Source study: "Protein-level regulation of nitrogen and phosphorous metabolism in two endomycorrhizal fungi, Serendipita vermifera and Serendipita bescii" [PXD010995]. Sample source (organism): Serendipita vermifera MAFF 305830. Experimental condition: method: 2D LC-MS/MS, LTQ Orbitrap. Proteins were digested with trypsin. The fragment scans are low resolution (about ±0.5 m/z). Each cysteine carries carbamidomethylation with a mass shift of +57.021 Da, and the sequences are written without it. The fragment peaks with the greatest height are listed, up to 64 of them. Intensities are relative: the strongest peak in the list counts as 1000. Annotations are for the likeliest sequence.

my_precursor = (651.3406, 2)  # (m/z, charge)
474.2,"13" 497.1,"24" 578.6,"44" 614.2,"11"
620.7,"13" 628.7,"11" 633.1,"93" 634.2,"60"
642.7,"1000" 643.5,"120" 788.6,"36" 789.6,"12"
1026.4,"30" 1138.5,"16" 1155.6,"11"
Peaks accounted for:
| m/z | ion |
|---|---|
| 788.6 | y8 |
| 1026.4 | y10 +TD[Cation:Na] |
| 497.1 | b4-NH3 |
| 1138.5 | b11-NH3 |
| 642.7 | precursor-H2O^2 |
| 789.6 | y8 M+1 |
Proposed peptide: QFTDTVSIAGLK with a sodium ion in place of a proton (+21.982 Da); the site is not settled
Posterior probability: 40%
Observed mass: 1300.667 Da